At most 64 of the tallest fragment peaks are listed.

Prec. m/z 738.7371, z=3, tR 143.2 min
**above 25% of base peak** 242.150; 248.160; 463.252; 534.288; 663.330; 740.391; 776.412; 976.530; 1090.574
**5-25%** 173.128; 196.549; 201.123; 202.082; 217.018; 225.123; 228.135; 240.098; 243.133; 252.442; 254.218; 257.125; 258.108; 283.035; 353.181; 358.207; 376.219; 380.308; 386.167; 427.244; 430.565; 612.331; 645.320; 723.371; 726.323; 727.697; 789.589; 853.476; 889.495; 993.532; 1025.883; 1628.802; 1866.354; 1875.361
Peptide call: IQLEQQLASINSLLEASQTK, 99%
Mods: none
Precursor mass error: -0.4 ppm
Intensity explained: 76%
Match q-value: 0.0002
From protein: Ribosome binding protein 1a (RRBP1, A0A671YV38)
Taxon: Sparus aurata
Precursor neutral mass: 2213.189 Da
Residues whose order the peaks leave open: I1-Q2, L3-Q5, A8-I10, T19-K20
Peaks accounted for:
  173.128 internal-SI-CO
  201.123 internal-SI
  202.082 internal-NS
  225.123 b2-NH3
  228.135 internal-IN
  240.098 internal-EQ-H2O
  242.150 b2
  243.133 internal-LE
  248.160 y2
  257.125 internal-QQ
  258.108 internal-EQ
  358.207 y3-H2O
  376.219 y3
  386.167 internal-EQQ
  463.252 y4
  534.288 y5
  612.331 b5
  645.320 y6-H2O
  663.330 y6
  723.371 b6-NH3
  740.391 b6
  776.412 y7
  853.476 b7
  889.495 y8
  976.530 y9
  993.532 b9-H2O
  1090.574 y10

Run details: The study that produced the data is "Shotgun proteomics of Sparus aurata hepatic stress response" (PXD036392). Sample source (organism): Sparus aurata. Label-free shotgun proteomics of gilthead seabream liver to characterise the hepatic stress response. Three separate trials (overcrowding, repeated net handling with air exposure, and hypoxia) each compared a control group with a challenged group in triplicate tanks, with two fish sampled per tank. Proteins were proteolysed with trypsin. Instrument of acquisition: Q Exactive.